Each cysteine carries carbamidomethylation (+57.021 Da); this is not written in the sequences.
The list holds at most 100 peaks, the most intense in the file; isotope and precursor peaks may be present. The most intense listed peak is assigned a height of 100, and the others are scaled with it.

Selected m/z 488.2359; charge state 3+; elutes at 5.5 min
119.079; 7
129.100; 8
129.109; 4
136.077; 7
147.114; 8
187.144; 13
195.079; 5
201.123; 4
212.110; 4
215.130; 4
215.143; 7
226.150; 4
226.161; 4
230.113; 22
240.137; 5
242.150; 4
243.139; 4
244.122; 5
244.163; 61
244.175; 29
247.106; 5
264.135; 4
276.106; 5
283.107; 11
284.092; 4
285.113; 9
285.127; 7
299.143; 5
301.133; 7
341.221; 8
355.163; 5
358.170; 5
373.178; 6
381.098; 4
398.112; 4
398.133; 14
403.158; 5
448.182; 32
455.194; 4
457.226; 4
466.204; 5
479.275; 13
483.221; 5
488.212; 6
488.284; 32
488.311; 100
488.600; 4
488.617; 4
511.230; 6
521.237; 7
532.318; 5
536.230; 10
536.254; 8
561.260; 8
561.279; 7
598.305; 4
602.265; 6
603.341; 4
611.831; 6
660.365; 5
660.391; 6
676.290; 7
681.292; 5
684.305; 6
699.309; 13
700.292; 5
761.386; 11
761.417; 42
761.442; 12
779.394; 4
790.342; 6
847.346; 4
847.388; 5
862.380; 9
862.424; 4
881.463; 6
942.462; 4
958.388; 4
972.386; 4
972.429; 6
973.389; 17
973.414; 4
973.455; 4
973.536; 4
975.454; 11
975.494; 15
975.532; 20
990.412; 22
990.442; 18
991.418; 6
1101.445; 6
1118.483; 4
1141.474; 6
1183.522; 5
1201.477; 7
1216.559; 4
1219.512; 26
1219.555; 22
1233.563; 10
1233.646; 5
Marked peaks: immonium Y = 136.077, y1 = 147.114, b2 = 230.113, y2 = 244.163, b3 = 358.170, internal QYY = 455.194, b4 = 521.237, b5 = 684.305, y6-H2O = 761.386, y6 = 779.394, b6 = 847.346, y7 = 942.462, b7-H2O = 958.388, y9-NH3 = 1216.559, b9 = 1219.512, y9 = 1233.563
Rank 1: TQQYYYEKDPK
Match confidence: very strong
Mods: none
Formula: C67H95N15O22
Error: +5.6 ppm
Share of listed intensity explained: 19%
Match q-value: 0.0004
Residues whose order the peaks leave open: T1-Q2, E7-D9

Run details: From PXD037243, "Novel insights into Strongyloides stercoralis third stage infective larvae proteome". In terms of species, the sample is from Strongyloides stercoralis. The study characterises the proteome of Strongyloides stercoralis infective third-stage larvae (iL3) cultured from the stool of an infected person. Identified proteins were annotated by GO and InterPro terms and screened for low homology and predicted B-cell epitopes to propose serodiagnostic candidates. There is no comparison between conditions. Sample details: material: infective third-stage larvae (iL3); time: 3 days agar plate culture; extract: RapiGest SF in TEAB lysate, tryptic digest. Proteins were subjected to digestion with trypsin. Instrument used: TripleTOF 5600.